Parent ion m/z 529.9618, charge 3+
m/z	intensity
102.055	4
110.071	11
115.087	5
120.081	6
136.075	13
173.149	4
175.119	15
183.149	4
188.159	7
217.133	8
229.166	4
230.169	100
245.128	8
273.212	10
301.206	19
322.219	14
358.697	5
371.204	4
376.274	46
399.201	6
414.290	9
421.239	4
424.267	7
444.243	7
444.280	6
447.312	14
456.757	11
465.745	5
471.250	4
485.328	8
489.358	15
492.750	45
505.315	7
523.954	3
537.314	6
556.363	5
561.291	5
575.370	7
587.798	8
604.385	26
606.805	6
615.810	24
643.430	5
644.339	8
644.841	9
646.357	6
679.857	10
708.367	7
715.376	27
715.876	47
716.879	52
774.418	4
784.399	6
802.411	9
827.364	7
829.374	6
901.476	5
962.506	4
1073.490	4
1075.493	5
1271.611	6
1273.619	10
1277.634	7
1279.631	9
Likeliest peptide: [+229.1629]-ALAAAGYDVEK[+229.1629] with a sodium ion in place of a proton (+21.982 Da); the site is not settled, probability 90%
Matched peaks: 102.055 imm(E), 136.075 imm(Y), 230.169 intact tag, 273.212 a1, 301.206 b1, 371.204 y4++, 376.274 y1, 414.290 b2, 485.328 b3, 505.315 y2, 523.954 precursor-H2O+++, 556.363 b4, 587.798 y9++, 604.385 y3, 644.339 y10++, 644.841 y10++ isotope

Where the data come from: Sample source (organism): Mus musculus. Sample details: material: CD4+ T cell blasts; extract: streptavidin affinity purification; mixed: p110δ-AviTag vs control pull-down, unstimulated vs TCR-stimulated. Digestion: trypsin. Run on Q Exactive Plus, fragmented with HCD.